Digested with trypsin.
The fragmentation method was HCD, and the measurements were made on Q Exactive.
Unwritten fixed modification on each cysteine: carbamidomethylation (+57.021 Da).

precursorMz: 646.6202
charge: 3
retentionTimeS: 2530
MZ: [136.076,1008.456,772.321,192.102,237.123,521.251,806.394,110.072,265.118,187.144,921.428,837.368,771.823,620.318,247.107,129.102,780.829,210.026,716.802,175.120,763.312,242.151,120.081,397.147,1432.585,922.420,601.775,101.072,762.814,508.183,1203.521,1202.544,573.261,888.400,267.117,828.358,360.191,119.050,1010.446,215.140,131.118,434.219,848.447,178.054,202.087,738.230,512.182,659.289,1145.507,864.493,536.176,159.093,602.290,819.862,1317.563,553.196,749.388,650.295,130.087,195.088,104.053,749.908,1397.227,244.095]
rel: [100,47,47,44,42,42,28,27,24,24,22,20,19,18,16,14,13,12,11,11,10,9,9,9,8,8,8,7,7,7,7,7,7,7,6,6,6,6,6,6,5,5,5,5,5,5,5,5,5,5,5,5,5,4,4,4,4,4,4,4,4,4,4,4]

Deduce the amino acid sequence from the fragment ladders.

The precursor, m/z 646.6202 with charge state 3+, has neutral mass 1936.839 Da.

y ladder as read from the C-terminus, with water plus a proton (19.018) as the base:
y1 175.120: +156.102 = R
y3 434.219: +259.099 = perhaps C(+57.02) + V, or M + Q (order unknown)
y4 521.251: +87.032 = S
y5 620.318: +99.067 = V
y6 806.394: +186.076 = W
y7 921.428: +115.034 = D
y8 1008.456: +87.028 = S
y9 1145.507: +137.051 = H
y10 1202.544: +57.037 = G
y11 1317.563: +115.019 = D
y12 1432.585: +115.022 = D
Final y -> MH+: 505.26 = a gap, not read here

Reading, N- to C-terminus: [505.26 Da]DDGHSDWVS[259.099 Da]R (unresolved stretches are given as masses).

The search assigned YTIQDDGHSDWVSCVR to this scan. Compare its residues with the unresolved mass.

- YTIQ: calculated 505.254, observed 505.26
- C(+57.02)V: calculated 259.099, observed 259.099
Peptide mass: 1936.837 Da (calculated).

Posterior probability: 99%
Peak assignments: imm Q 101.072 | imm H 110.072 | imm Y 136.076 | imm W 159.093 | y1 175.120 | internal-TI-CO 187.144 | internal-GH 195.088 | internal-TI 215.140 | a2 237.123 | internal-IQ 242.151 | internal-QD 244.095 | b2-H2O 247.107 | b2 265.118 | b3-H2O 360.191 | internal-DGHS 397.147 | y3 434.219 | y4 521.251 | y9 2+ 573.261 | y10 2+ 601.775 | y5 620.318 | y11 2+ 659.289 | y12 2+ 716.802 | y13-H2O 2+ 771.823 | y13-NH3 2+ 772.321 | y13 2+ 780.829 | y6 806.394 | y14-H2O 2+ 828.358 | y14 2+ 837.368 | y7 921.428 | y8 1008.456 | y9 1145.507 | y10 1202.544 | y11 1317.563 | y12 1432.585